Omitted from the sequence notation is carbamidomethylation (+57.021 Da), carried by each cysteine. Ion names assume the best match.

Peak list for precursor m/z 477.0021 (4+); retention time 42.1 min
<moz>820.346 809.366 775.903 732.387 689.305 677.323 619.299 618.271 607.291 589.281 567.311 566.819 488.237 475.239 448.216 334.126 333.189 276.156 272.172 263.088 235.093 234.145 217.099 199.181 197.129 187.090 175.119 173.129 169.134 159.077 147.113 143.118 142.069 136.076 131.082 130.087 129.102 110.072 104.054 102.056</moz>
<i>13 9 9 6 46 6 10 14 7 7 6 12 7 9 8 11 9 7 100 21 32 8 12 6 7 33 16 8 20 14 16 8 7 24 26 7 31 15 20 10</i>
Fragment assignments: 147.113 = y1, 566.819 = y10++, 732.387 = y13++, 775.903 = y14++, 159.077 = b2, 129.102 = y1-H2O, 130.087 = y1-NH3, 131.082 = a2, 102.056 = imm(E)
Sequence: SAPVSTTETEDKGDVIKK
Match confidence: 0.90
Lower-ranked matches: n/a
Chemical formula: C80H137N21O32
Theoretical neutral mass: 1903.9739 Da
Backbone bonds with an ion: 5 of 17
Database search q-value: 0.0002
Source protein: Intermembrane lipid transfer protein VPS13A (VPS13A, Q96RL7)
Residues: 1021-1038
Protein's organism: Homo sapiens

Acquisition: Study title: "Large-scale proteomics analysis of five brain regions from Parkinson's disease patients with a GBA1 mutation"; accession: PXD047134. Sample organism: Homo sapiens. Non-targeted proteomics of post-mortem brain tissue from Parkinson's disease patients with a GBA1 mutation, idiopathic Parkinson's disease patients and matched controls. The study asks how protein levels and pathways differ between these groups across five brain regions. Digest: trypsin. Spectra were recorded on Q Exactive HF using HCD fragmentation.